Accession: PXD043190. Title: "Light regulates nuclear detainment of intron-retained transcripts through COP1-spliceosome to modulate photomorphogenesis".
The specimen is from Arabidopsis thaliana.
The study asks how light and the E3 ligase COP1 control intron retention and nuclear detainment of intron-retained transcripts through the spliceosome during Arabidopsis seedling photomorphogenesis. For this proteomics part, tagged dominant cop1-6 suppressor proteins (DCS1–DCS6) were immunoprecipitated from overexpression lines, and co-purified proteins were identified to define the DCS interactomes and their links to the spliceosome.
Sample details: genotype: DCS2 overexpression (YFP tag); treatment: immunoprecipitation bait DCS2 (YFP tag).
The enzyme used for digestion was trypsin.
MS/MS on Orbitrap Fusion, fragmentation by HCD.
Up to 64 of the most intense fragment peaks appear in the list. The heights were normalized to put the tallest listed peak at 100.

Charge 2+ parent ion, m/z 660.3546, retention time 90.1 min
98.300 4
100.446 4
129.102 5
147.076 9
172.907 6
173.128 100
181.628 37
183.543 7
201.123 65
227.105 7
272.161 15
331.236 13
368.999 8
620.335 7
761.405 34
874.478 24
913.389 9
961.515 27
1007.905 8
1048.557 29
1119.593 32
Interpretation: SLASSLSDDLLAK (0.99)
Modified residues: none | Error: -2.5 ppm | Bonds covered: 6 of 12 | Cleavage: one end was not made by the enzyme
What each peak is: 129.10 y1-H2O, 173.13 a2, 201.12 b2, 272.16 b3, 331.24 y3, 761.41 y7, 874.48 y8, 961.52 y9, 1048.56 y10, 1119.59 y11